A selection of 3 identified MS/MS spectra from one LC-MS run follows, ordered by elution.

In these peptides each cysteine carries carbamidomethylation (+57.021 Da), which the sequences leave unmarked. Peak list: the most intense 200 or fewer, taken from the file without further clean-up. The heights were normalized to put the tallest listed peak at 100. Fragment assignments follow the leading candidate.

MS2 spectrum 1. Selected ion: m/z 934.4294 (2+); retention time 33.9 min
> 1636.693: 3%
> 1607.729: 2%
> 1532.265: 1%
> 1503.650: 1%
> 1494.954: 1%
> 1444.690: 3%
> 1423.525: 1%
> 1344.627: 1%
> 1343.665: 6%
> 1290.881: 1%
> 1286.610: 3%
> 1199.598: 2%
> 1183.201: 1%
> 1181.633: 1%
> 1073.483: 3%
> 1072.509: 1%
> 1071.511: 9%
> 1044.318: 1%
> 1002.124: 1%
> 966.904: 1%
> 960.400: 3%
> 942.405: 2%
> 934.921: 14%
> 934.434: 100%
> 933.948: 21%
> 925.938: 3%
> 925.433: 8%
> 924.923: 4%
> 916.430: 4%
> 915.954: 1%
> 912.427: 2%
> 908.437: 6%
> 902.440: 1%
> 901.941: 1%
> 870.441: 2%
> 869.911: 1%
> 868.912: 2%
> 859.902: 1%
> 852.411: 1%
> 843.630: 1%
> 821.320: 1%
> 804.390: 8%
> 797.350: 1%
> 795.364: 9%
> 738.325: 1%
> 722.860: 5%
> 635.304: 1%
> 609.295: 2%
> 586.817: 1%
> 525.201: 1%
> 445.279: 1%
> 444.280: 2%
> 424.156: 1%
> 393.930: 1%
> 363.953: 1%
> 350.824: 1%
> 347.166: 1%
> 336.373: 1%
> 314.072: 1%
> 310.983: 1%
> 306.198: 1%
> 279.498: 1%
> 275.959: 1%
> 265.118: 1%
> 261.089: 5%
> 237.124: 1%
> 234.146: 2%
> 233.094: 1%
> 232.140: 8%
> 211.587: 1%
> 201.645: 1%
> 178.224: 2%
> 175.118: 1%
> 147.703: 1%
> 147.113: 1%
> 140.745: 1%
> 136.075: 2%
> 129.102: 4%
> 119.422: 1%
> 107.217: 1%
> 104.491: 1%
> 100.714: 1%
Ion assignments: 175.118 = y1 +R; 232.140 = y2 +G; 347.166 = y3 +D; 609.295 = y5 +YV; 795.364 = y7 +GE; 908.437 = y8 +I; 1071.511 = y9 +Y; 1199.598 = y10 +K; 1286.610 = y11 +S; 1343.665 = y12 +G; 1444.690 = y13 +T; 722.860 = y13^2; 804.390 = y14^2 +Y; 868.912 = y15^2 +E; 261.089 = b2 +ME; 424.156 = b3 +Y; 525.201 = b4 +T; 797.350 = b7 +GSK; 960.400 = b8 +Y; 1073.483 = b9 +I; 1636.693 = b14; 635.304 = y11-NH3^2; 859.902 = y15-H2O^2; 942.405 = b8-H2O; 1503.650 = b13-H2O; 233.094 = a2; 925.433 = precursor-H2O^2; 934.434 = precursor^2; 237.124 = int. YT-CO; 265.118 = int. YT; 136.075 = imm. Y; 925.938 = precursor-H2O^2+i; 1072.509 = y9+i
Candidate peptides: {"MEYTGSKYIGEYVDGR": 0.99}

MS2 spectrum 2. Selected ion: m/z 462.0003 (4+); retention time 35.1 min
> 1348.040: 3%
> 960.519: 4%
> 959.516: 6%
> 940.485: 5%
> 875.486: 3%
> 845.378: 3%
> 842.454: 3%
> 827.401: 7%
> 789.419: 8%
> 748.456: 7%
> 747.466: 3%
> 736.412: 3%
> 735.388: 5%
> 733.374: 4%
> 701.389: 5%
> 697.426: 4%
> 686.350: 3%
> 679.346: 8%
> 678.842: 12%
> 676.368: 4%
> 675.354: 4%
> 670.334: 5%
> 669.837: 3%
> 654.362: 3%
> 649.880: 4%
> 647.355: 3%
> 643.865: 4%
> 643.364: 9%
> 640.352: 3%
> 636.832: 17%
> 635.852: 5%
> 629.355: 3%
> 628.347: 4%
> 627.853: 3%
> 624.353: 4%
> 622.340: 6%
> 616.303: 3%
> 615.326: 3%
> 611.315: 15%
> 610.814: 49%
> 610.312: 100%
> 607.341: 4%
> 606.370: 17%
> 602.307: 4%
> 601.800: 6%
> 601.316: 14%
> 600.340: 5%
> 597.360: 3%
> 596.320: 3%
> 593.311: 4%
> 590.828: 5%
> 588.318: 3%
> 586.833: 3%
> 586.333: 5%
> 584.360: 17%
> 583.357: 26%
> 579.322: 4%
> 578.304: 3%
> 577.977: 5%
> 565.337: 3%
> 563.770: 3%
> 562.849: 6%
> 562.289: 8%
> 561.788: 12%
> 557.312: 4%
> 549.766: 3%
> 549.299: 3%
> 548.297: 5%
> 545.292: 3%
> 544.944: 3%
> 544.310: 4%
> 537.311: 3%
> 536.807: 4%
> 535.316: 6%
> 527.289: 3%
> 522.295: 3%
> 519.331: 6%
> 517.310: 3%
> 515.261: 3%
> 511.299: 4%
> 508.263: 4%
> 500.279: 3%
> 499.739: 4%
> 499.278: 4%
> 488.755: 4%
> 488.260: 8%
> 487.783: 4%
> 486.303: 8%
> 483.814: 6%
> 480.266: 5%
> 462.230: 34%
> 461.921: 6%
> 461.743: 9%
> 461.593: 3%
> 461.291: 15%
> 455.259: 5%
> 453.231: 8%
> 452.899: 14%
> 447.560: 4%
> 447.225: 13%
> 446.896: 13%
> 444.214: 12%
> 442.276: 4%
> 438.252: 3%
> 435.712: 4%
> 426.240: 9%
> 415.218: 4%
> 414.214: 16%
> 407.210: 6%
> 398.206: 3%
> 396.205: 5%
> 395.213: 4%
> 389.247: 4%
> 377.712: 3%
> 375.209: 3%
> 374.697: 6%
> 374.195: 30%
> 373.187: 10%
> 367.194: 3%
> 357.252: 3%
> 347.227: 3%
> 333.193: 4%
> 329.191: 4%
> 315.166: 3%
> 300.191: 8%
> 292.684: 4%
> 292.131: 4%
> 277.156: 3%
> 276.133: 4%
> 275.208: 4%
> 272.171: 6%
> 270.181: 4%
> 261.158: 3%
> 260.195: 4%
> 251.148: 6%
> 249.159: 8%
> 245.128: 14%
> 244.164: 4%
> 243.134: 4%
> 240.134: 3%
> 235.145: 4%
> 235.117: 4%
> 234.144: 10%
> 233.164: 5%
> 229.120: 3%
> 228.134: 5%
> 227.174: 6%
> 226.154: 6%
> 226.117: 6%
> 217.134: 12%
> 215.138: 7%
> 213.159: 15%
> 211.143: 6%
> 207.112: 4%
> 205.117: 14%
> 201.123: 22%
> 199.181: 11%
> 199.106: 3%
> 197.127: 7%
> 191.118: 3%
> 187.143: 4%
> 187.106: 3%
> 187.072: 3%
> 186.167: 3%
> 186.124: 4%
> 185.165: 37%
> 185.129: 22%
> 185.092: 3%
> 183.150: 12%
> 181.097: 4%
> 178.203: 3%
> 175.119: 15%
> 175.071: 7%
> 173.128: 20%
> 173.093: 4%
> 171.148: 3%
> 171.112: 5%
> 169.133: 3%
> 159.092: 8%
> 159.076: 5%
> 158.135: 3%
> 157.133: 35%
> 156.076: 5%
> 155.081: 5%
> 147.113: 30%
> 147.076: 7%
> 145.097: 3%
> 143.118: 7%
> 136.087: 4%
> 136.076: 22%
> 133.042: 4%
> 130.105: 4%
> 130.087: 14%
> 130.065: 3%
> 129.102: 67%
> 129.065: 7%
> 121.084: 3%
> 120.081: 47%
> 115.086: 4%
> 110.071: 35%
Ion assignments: 175.119 = y1 +R; 374.195 = y7^2; 488.260 = y9^2 +ID; 561.788 = y10^2 +F; 610.312 = y11^2 +P; 407.210 = y11^3; 678.842 = y12^2 +H; 452.899 = y12^3; 735.388 = y13^2 +I; 544.944 = y14^3 +Y; 577.977 = y15^3 +V; 213.159 = b2 +LV; 245.128 = y2-NH3; 251.148 = y4-H2O^2; 845.378 = y8-NH3; 601.316 = y11-H2O^2; 601.800 = y11-NH3^2; 669.837 = y12-H2O^2; 670.334 = y12-NH3^2; 733.374 = b13-NH3^2; 185.165 = a2; 414.214 = int. YIH; 110.071 = imm. H; 120.081 = imm. F; 136.076 = imm. Y; 121.084 = imm. F+i; 186.167 = a2+i; 374.697 = y7^2+i; 415.218 = int. YIH+i; 453.231 = y12^3+i; 562.289 = y10^2+i; 602.307 = y11-NH3^2+i; 610.814 = y11^2+i; 611.315 = y11^2+2i; 679.346 = y12^2+i
Candidate peptides: {"LVYIHPFIDGNGRTSR": 0.99}

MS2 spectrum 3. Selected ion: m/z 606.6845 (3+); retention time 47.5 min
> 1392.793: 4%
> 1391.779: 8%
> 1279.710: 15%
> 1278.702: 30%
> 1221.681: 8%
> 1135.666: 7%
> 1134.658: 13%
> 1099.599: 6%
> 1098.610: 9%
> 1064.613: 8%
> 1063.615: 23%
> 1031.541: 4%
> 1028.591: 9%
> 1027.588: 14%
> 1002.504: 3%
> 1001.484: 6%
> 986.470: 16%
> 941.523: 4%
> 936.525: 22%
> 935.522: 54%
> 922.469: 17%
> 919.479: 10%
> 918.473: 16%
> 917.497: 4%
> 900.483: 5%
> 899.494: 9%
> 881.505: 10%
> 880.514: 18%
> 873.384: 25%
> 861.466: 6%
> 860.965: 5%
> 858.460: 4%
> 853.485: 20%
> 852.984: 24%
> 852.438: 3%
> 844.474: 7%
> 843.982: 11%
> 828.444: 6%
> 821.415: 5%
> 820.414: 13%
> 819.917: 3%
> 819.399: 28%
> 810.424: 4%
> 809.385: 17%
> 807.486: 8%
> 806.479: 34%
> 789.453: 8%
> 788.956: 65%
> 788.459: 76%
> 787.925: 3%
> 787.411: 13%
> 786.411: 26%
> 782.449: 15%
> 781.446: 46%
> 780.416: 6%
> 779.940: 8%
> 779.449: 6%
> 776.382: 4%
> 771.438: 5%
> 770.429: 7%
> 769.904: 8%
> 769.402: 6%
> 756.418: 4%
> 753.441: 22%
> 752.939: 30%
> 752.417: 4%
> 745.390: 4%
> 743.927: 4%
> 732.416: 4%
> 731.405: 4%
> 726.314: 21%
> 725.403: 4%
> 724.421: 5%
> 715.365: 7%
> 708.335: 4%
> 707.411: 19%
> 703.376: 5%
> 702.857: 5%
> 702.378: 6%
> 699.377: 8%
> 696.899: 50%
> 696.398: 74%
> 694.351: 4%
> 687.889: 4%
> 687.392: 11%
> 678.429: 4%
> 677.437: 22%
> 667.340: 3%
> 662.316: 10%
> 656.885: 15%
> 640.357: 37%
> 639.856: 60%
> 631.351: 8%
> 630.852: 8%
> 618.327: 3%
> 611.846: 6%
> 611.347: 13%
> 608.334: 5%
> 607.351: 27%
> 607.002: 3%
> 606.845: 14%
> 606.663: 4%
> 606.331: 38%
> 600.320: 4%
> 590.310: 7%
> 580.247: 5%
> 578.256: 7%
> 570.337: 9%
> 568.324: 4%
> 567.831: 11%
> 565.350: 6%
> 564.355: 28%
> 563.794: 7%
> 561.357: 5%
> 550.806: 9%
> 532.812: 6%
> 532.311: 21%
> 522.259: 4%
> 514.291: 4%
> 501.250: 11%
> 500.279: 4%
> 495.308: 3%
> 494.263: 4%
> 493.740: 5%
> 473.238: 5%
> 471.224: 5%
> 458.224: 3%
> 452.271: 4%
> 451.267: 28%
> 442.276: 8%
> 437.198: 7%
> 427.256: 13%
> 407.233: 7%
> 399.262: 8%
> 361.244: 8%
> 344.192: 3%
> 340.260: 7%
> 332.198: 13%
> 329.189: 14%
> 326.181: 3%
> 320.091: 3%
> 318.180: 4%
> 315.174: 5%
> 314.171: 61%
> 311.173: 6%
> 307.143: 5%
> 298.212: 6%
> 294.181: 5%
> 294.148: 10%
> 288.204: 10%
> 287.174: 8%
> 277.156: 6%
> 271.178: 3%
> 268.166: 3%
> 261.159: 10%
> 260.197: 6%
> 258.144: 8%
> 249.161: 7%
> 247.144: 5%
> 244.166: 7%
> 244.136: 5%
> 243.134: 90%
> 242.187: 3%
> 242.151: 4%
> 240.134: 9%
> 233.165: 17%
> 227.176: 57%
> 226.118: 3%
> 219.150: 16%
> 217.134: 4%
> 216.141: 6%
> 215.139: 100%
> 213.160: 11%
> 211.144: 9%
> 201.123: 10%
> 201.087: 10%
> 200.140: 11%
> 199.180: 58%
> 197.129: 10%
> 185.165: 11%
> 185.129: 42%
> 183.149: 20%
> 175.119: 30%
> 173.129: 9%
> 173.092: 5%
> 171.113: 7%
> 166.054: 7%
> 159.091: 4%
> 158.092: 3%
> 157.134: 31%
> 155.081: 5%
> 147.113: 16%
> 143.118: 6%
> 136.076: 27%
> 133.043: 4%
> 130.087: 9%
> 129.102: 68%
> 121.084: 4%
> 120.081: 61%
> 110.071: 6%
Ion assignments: 175.119 = y1 +R; 288.204 = y2 +L; 451.267 = y3 +Y; 564.355 = y4 +L; 677.437 = y5 +I; 806.479 = y6 +E; 935.522 = y7 +E; 1063.615 = y8 +K; 532.311 = y8^2; 1134.658 = y9 +A; 567.831 = y9^2; 1221.681 = y10 +S; 611.347 = y10^2; 1278.702 = y11 +G; 639.856 = y11^2; 1391.779 = y12 +L; 696.398 = y12^2; 752.939 = y13^2 +L; 788.459 = y14^2 +A; 852.984 = y15^2 +E; 243.134 = b2 +LE; 314.171 = b3 +A; 427.256 = b4 +L; 158.092 = y1-NH3; 271.178 = y2-NH3; 630.852 = y11-H2O^2; 687.392 = y12-H2O^2; 743.927 = y13-H2O^2; 779.449 = y14-H2O^2; 779.940 = y14-NH3^2; 843.982 = y15-H2O^2; 215.139 = a2; 399.262 = a4; 143.118 = int. LG-CO; 157.134 = int. AL-CO; 171.113 = int. LG; 173.092 = int. EA-CO; 185.129 = int. AL; 199.180 = int. LL-CO; 200.140 = int. AK; 201.087 = int. EA; 227.176 = int. LL; 240.134 = int. KE-H2O; 249.161 = int. LY-CO; 258.144 = int. KE; 277.156 = int. LY; 287.174 = int. SAK; 298.212 = int. ALL; 344.192 = int. GSAK; 458.224 = int. AKEE; 136.076 = imm. Y; 216.141 = a2+i; 244.136 = b2+i; 315.174 = b3+i; 452.271 = y3+i; 532.812 = y8^2+i; 611.846 = y10^2+i; 631.351 = y11-H2O^2+i; 640.357 = y11^2+i; 687.889 = y12-H2O^2+i; 696.899 = y12^2+i; 753.441 = y13^2+i; 788.956 = y14^2+i; 789.453 = y14^2+2i; 807.486 = y6+i; 853.485 = y15^2+i; 936.525 = y7+i; 1064.613 = y8+i; 1135.666 = y9+i; 1279.710 = y11+i; 1392.793 = y12+i
Candidate peptides: {"LEALLGSAKEEILYLR": 0.99}

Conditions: Fragmentation mode: HCD. Sample: chemically synthesised peptides.